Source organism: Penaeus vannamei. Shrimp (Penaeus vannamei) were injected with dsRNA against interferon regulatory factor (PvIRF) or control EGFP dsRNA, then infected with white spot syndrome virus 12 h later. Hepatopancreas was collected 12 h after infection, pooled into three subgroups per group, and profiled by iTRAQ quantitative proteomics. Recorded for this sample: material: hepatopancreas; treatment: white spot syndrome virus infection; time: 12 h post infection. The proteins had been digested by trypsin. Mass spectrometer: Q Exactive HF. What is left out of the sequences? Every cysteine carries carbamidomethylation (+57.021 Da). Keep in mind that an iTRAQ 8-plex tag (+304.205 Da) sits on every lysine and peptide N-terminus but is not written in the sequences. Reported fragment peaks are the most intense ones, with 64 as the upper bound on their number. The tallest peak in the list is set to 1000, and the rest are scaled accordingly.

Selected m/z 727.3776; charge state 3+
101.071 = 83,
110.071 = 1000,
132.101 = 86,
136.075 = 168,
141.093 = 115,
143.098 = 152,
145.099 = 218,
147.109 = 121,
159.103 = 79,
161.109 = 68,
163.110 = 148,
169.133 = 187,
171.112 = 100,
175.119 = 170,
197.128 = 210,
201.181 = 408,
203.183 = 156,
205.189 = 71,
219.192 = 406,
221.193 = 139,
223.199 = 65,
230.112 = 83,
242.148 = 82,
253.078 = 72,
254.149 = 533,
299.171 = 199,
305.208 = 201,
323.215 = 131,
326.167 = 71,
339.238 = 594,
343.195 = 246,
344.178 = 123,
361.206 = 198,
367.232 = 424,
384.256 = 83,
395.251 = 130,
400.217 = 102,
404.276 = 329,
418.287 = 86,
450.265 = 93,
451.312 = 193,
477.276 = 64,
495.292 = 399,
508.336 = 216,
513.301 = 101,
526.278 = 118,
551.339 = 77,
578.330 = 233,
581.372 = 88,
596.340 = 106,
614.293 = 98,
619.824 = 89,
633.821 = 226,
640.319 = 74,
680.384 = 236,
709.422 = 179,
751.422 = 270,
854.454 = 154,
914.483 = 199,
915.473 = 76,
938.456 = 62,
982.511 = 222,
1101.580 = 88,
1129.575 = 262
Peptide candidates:
#1 VFSTDAGFHYAGDGK (confident)
Calculated monoisotopic mass: 2179.1159 Da | Precursor error: -2.3 ppm | Explained intensity: 31% | Measured neutral mass: 2179.111 Da | Cleavage: one end was not made by the enzyme | Stretches of unproven order: F2-D5, A6-G7, G12-D13
Peak identities: {"Imm-H": 110.071, "Imm-Y": 136.075, "b1": 404.276, "y1": 451.312, "y2": 508.336, "y7^2": 526.278, "b9^2": 633.821, "y4": 680.384, "y5": 751.422, "b5": 854.454, "y6": 914.483, "b7": 982.511, "a8": 1101.580, "b8": 1129.575}